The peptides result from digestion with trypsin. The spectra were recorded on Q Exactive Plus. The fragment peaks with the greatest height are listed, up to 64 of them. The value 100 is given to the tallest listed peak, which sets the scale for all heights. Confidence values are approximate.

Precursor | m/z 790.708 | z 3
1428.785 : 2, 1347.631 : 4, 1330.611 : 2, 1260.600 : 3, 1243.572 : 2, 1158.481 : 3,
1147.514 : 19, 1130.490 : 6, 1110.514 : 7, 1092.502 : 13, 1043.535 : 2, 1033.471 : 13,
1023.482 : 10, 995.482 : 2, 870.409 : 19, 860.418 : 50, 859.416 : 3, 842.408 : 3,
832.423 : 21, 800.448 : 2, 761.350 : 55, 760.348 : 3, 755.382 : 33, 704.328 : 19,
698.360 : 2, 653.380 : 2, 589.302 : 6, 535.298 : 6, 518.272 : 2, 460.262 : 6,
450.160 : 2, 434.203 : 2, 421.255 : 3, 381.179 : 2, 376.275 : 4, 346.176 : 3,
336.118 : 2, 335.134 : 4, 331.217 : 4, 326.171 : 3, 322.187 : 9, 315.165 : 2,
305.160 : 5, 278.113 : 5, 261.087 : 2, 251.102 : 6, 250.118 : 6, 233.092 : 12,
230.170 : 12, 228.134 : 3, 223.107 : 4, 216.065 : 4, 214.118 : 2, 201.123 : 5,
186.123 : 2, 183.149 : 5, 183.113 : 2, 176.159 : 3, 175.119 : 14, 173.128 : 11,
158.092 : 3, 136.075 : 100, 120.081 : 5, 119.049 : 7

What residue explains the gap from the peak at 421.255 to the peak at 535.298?
The two peaks differ by 114.043; this matches asparagine (N), residue mass 114.043.

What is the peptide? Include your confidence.
[TMT6plex]-TEEDGVYSLNYDGYNVFR
Confidence: near certain

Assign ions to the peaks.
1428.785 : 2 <n/a>, 1347.631 : 4 <y11>, 1330.611 : 2 <y11-NH3>, 1260.600 : 3 <y10>, 1243.572 : 2 <y10-NH3>, 1158.481 : 3 <n/a>,
1147.514 : 19 <y9>, 1130.490 : 6 <y9-NH3>, 1110.514 : 7 <b8>, 1092.502 : 13 <b8-H2O>, 1043.535 : 2 <n/a>, 1033.471 : 13 <y8>,
1023.482 : 10 <b7>, 995.482 : 2 <a7>, 870.409 : 19 <y7>, 860.418 : 50 <b6>, 859.416 : 3 <n/a>, 842.408 : 3 <b6-H2O>,
832.423 : 21 <a6>, 800.448 : 2 <n/a>, 761.350 : 55 <b5>, 760.348 : 3 <n/a>, 755.382 : 33 <y6>, 704.328 : 19 <b4>,
698.360 : 2 <y5>, 653.380 : 2 <n/a>, 589.302 : 6 <b3>, 535.298 : 6 <y4>, 518.272 : 2 <y4-NH3>, 460.262 : 6 <b2>,
450.160 : 2 <NYDG internal>, 434.203 : 2 <GYNV internal>, 421.255 : 3 <y3>, 381.179 : 2 <n/a>, 376.275 : 4 <n/a>, 346.176 : 3 <n/a>,
336.118 : 2 <YDG internal>, 335.134 : 4 <GYN internal>, 331.217 : 4 <b1>, 326.171 : 3 <n/a>, 322.187 : 9 <y2>, 315.165 : 2 <SLN internal>,
305.160 : 5 <y2-NH3>, 278.113 : 5 <NY internal>, 261.087 : 2 <n/a>, 251.102 : 6 <YS internal>, 250.118 : 6 <NY-CO internal>, 233.092 : 12 <YS-H2O internal>,
230.170 : 12 <cleaved tag>, 228.134 : 3 <LN internal>, 223.107 : 4 <YS-CO internal>, 216.065 : 4 <n/a>, 214.118 : 2 <NV internal>, 201.123 : 5 <SL internal>,
186.123 : 2 <NV-CO internal>, 183.149 : 5 <n/a>, 183.113 : 2 <SL-H2O internal>, 176.159 : 3 <n/a>, 175.119 : 14 <y1>, 173.128 : 11 <SL-CO internal>,
158.092 : 3 <y1-NH3>, 136.075 : 100 <Imm-Y>, 120.081 : 5 <Imm-F>, 119.049 : 7 <n/a>

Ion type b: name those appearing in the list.
b1, b2, b3, b4, b5, b6, b7 and b8.